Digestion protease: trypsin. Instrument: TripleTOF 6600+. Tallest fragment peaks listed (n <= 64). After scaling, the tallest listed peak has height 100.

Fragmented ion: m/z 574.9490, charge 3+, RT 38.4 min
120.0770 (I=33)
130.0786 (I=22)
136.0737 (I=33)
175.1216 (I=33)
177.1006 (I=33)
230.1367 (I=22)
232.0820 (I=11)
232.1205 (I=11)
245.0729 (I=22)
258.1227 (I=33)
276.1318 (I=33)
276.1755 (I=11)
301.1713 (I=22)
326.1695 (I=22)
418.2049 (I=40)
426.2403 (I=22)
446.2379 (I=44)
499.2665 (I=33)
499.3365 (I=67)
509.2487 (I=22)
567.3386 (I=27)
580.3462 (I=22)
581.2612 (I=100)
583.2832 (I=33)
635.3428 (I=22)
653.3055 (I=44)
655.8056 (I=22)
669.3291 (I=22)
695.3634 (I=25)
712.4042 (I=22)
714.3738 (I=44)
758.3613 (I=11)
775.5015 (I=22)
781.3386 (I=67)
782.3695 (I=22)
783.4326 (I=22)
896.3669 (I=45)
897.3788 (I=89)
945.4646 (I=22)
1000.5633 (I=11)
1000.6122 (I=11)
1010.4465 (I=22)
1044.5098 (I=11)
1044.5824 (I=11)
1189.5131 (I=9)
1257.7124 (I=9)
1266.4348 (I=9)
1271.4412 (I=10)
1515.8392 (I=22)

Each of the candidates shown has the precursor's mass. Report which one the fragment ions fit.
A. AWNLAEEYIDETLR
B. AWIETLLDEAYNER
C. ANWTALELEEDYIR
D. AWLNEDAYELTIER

Pick B, AWIETLLDEAYNER. Matched b and y ions per candidate: 2 for A, 7 for B, 1 for C and 2 for D.

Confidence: 99%
Explained peaks:
y1 175.1216
y3 418.2049
y4 581.2612
y6 781.3386
y7 896.3669
b2 258.1227
b6 714.3738
b5-H2O 583.2832
immonium Y 136.0737